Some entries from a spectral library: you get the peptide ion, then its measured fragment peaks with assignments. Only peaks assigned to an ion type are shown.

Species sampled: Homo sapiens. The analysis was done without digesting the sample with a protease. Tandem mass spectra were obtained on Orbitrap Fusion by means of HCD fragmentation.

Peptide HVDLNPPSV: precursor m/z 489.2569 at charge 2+
[
#1 86.096  27 <imm. L/I>
#2 87.055  4 <imm. N>
#3 110.071  37 <imm. H>
#4 118.086  9 <y1>
#5 185.092  7 <internal PS>
#6 205.118  9 <y2>
#7 209.140  20 <a2>
#8 237.135  21 <b2>
#9 282.145  6 <internal PPS>
#10 302.171  21 <y3>
#11 334.151  10 <b3-H2O>
#12 338.674  11 <b6 2+>
#13 352.162  12 <b3>
#14 381.213  7 <y4-H2O>
#15 387.201  5 <b7 2+>
#16 399.224  66 <y4>
#17 430.717  6 <b8 2+>
#18 465.246  12 <b4>
#19 480.252  18 <precursor-H2O 2+>
#20 551.294  6 <a5>
#21 579.289  100 <b5>
#22 676.341  11 <b6>
#23 860.428  4 <b8>
]
Match confidence: 0.99

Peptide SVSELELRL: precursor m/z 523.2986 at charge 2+
[
#1 84.044  6 <imm. E-H2O>
#2 86.096  61 <imm. L/I>
#3 114.091  6 <y1-H2O>
#4 132.102  10 <y1>
#5 159.113  95 <a2>
#6 187.108  39 <b2>
#7 189.087  6 <internal SE-CO>
#8 217.082  10 <internal SE>
#9 288.203  10 <y2>
#10 401.288  14 <y3>
#11 430.249  8 <y7 2+>
#12 457.751  17 <b8 2+>
#13 514.295  7 <precursor-H2O 2+>
#14 530.330  20 <y4>
#15 643.414  22 <y5>
#16 772.456  11 <y6>
#17 859.489  100 <y7>
#18 914.489  6 <b8>
]
Match confidence: 0.99

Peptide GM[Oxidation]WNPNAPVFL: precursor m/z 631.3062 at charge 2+
[
#1 120.080  100 <imm. F>
#2 132.102  17 <y1>
#3 159.091  12 <imm. W>
#4 169.133  16 <internal PV-CO>
#5 197.128  16 <internal PV>
#6 205.064  19 <b2>
#7 212.102  13 <internal NP>
#8 279.170  58 <y2>
#9 283.140  15 <internal PNA>
#10 301.129  11 <internal WN>
#11 391.143  11 <b3>
#12 475.291  46 <y4>
#13 479.261  10 <internal PNAPV>
#14 505.186  46 <b4>
#15 546.329  12 <y5>
#16 622.794  13 <precursor-NH3 2+>
#17 626.328  9 <internal PNAPVF>
#18 757.424  74 <y7>
#19 770.292  18 <b7-NH3>
#20 787.318  56 <b7>
#21 966.414  14 <b9-NH3>
#22 983.439  49 <b9>
#23 1130.504  13 <b10>
]
Match confidence: 0.99